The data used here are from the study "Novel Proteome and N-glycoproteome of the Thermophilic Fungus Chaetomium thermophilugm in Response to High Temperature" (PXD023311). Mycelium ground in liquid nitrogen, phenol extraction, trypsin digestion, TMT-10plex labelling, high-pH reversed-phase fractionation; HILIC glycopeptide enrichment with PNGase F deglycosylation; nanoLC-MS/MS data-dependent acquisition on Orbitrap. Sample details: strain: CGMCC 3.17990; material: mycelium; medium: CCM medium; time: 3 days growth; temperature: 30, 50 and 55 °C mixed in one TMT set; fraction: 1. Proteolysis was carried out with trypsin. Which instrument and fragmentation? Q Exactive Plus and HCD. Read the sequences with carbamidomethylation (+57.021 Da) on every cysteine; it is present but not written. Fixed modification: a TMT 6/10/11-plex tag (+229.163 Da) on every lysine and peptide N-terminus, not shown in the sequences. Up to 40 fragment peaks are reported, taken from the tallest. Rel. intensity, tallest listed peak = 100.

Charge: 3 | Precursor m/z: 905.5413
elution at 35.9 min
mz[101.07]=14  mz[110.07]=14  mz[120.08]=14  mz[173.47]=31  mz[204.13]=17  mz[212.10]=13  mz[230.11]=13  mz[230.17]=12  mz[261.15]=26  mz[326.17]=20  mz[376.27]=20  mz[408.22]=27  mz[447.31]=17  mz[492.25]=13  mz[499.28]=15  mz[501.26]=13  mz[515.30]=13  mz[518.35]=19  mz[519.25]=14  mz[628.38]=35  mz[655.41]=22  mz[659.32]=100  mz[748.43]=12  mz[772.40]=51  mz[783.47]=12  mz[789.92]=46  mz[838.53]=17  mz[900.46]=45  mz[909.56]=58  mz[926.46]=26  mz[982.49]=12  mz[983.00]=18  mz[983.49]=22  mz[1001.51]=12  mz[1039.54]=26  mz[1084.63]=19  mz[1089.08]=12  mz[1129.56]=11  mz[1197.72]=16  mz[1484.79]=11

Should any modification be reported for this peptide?
No reportable modification.

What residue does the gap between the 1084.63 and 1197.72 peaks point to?
A difference of 113.09 is observed; it matches leucine or isoleucine (L/I), residue mass 113.08.

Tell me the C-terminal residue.
Lysine (K).

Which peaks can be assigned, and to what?
376.27 is y(1) +K | 447.31 is y(2) +A | 518.35 is y(3) +A | 655.41 is y(4) +H | 783.47 is y(5) +Q | 1084.63 is y(8) +TSI | 1197.72 is y(9) +L | 515.30 is b(3) +DAV | 628.38 is b(4) +L | 838.53 is b(6) +PI | 909.56 is b(7) +A | 326.17 is internal PLD | 101.07 is imm. Q | 110.07 is imm. H | 230.17 is whole tag

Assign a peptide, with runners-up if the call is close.
DAVLPIAPLDVAILTSIQHAAK [99%]

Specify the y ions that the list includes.
y1, y2, y3, y4, y5, y8 and y9.

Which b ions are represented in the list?
b3, b4, b6 and b7.

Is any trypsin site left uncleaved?
There are none.